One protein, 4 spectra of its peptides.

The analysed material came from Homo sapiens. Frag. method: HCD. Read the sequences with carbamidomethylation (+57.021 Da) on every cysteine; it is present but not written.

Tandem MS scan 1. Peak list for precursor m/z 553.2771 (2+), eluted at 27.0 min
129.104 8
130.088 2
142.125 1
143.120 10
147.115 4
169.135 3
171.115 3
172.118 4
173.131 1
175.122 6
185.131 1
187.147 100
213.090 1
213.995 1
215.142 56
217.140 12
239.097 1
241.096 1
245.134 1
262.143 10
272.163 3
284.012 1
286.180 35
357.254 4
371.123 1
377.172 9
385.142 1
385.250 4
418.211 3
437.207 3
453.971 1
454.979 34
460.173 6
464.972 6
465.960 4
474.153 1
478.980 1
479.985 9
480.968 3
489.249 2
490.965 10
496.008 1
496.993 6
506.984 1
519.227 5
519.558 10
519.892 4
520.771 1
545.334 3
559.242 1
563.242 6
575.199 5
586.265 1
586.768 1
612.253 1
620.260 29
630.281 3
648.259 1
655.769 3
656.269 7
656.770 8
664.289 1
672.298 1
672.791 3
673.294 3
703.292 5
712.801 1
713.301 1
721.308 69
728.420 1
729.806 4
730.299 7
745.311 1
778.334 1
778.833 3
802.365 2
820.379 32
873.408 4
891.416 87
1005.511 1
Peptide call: TLAVTGGEDDK (confidence 99%)
Peak annotations: 147.115 = y1; 262.143 = y2; 377.172 = y3; 563.242 = y5; 620.260 = y6; 721.308 = y7; 820.379 = y8; 891.416 = y9; 215.142 = b2; 286.180 = b3; 385.250 = b4; 129.104 = y1-H2O; 130.088 = y1-NH3; 703.292 = y7-H2O; 802.365 = y8-H2O; 873.408 = y9-H2O; 437.207 = y9-H2O 2+; 187.147 = a2; 357.254 = a4; 143.120 = internal AV-CO; 171.115 = internal AV; 185.131 = internal LA; 272.163 = internal AVT

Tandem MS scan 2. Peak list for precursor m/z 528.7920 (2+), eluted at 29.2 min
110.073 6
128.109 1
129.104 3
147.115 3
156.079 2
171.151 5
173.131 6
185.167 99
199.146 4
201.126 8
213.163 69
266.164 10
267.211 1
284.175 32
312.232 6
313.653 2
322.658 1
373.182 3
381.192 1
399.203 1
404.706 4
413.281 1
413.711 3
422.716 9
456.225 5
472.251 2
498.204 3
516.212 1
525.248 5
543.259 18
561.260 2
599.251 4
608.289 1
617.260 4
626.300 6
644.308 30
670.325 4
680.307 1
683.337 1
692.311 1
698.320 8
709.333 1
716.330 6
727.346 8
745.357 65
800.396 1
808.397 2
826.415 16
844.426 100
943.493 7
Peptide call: LVVTTSGDHK (confidence 99%)
Peak annotations: 147.115 = y1; 284.175 = y2; 399.203 = y3; 456.225 = y4; 543.259 = y5; 644.308 = y6; 322.658 = y6 2+; 745.357 = y7; 373.182 = y7 2+; 844.426 = y8; 422.716 = y8 2+; 943.493 = y9; 472.251 = y9 2+; 213.163 = b2; 312.232 = b3; 413.281 = b4; 129.104 = y1-H2O; 266.164 = y2-H2O; 381.192 = y3-H2O; 525.248 = y5-H2O; 626.300 = y6-H2O; 313.653 = y6-H2O 2+; 727.346 = y7-H2O; 826.415 = y8-H2O; 413.711 = y8-H2O 2+; 185.167 = a2; 171.151 = internal VV-CO; 173.131 = internal VT-CO; 199.146 = internal VV; 201.126 = internal VT; 110.073 = Imm-H

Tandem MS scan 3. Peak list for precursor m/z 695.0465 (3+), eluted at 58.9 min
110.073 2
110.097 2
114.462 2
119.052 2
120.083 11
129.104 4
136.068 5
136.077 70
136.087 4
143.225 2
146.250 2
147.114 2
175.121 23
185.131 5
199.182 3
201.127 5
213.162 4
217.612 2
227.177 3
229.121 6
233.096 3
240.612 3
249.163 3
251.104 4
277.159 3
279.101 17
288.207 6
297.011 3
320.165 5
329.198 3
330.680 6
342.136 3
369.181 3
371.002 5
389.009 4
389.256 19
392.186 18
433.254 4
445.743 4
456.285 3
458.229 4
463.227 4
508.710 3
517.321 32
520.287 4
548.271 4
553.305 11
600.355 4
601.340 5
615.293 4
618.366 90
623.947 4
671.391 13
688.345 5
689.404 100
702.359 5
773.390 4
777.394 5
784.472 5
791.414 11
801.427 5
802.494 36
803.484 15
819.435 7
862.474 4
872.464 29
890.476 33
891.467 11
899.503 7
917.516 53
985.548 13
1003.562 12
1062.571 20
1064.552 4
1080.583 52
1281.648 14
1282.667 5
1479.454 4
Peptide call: VGYLDGTLAIYDLATQTLR (confidence 99%)
Peak annotations: 175.121 = y1; 288.207 = y2; 389.256 = y3; 517.321 = y4; 618.366 = y5; 689.404 = y6; 802.494 = y7; 917.516 = y8; 1080.583 = y9; 320.165 = b3; 433.254 = b4; 819.435 = b8; 890.476 = b9; 1003.562 = b10; 1281.648 = b12; 600.355 = y5-H2O; 601.340 = y5-NH3; 671.391 = y6-H2O; 784.472 = y7-H2O; 899.503 = y8-H2O; 1062.571 = y9-H2O; 688.345 = b7-H2O; 801.427 = b8-H2O; 872.464 = b9-H2O; 985.548 = b10-H2O; 129.104 = a2; 862.474 = a9; 185.131 = internal LA; 201.127 = internal LD-CO; 229.121 = internal LD; 249.163 = internal YL-CO; 251.104 = internal YD-CO; 277.159 = internal YL; 279.101 = internal YD; 392.186 = internal YLD; 463.227 = internal AIYD; 136.077 = Imm-Y

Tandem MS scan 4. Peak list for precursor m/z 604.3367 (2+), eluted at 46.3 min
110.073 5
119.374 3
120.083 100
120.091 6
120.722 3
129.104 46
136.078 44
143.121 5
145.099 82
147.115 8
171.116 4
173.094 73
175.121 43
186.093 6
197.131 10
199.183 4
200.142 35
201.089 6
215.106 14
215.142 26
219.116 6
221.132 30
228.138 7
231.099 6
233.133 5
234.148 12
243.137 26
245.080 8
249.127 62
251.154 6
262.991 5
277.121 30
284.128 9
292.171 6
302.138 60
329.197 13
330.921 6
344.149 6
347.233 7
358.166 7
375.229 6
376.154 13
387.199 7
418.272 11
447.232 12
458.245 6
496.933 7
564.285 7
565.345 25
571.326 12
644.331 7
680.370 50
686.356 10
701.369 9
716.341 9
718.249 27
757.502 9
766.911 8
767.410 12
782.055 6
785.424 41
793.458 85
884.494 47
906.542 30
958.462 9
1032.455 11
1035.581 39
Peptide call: TAEILDFALSK (confidence 99%)
Peak annotations: 147.115 = y1; 234.148 = y2; 347.233 = y3; 418.272 = y4; 565.345 = y5; 680.370 = y6; 793.458 = y7; 906.542 = y8; 1035.581 = y9; 173.094 = b2; 302.138 = b3; 129.104 = y1-H2O; 284.128 = b3-H2O; 145.099 = a2; 201.089 = internal AE; 215.142 = internal EI-CO; 219.116 = internal FA; 243.137 = internal EI; 447.232 = internal LDFA; 120.083 = Imm-F

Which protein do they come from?
Angio-associated migratory cell protein (AAMP, Q13685).

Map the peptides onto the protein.
TLAVTGGEDDK (105-115), VGYLDGTLAIYDLATQTLR (334-352), TAEILDFALSK (400-410), LVVTTSGDHK (414-423).

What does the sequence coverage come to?
A total of 51 of 434 residues (12%).